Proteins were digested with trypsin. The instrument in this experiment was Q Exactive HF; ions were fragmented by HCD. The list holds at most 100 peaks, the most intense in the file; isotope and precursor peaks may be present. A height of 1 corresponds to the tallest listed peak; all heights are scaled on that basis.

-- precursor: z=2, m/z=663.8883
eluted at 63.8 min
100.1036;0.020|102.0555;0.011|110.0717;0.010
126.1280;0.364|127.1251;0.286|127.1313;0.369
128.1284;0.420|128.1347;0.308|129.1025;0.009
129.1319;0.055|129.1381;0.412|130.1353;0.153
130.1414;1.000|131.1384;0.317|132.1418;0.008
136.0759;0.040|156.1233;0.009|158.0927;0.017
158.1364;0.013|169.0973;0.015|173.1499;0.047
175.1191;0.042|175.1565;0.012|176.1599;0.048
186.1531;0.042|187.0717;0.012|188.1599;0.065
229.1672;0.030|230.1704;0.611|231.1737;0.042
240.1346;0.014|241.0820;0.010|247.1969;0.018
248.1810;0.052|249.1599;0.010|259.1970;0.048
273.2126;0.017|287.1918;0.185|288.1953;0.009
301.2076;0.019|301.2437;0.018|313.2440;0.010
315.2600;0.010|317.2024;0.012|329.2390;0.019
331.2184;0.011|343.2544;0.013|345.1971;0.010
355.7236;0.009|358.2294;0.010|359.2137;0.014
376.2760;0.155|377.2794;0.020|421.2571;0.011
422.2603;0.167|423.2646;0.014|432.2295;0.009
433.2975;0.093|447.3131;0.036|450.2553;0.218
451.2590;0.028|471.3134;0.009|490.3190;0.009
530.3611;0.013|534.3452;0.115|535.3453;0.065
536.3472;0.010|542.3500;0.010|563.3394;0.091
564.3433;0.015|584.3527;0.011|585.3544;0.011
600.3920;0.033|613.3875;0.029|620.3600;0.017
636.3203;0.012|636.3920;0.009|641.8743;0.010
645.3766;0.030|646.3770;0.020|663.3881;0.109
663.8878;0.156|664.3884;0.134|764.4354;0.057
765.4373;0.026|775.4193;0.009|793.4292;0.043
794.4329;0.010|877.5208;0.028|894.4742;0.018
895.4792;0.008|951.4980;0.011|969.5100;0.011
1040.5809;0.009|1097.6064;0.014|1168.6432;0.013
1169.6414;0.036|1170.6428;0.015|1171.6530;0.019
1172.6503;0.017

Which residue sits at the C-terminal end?
K (lysine).

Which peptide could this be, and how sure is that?
#1 [+229.1629]-GYITETGK[+229.1629] | 99%

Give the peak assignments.
102.0555 imm E, 126.1280 reporter, 127.1251 reporter, 127.1313 reporter, 128.1284 reporter, 128.1347 reporter, 129.1319 reporter, 129.1381 reporter, 130.1353 reporter, 130.1414 reporter, 131.1384 reporter, 132.1418 reporter iso1, 136.0759 imm Y, 230.1704 tag ion, 231.1737 tag ion iso1, 259.1970 a1, 287.1918 b1, 288.1953 b1 iso1, 376.2760 y1, 377.2794 y1 iso1, 422.2603 a2, 423.2646 a2 iso1, 433.2975 y2, 450.2553 b2, 451.2590 b2 iso1, 534.3452 y3, 535.3453 y3 iso1, 536.3472 y3 iso2, 563.3394 b3, 564.3433 b3 iso1, 645.3766 y4-H2O, 646.3770 y4-H2O iso1, 663.8878 precursor++, 664.3884 precursor++ iso1, 764.4354 y5, 765.4373 a5, 775.4193 b5-H2O, 793.4292 b5, 794.4329 b5 iso1, 877.5208 y6, 894.4742 b6, 895.4792 b6 iso1, 951.4980 b7, 1040.5809 y7

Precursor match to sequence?
The mass error is +1.8 ppm, as the calculated m/z is 663.8871.

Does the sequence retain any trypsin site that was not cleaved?
None present.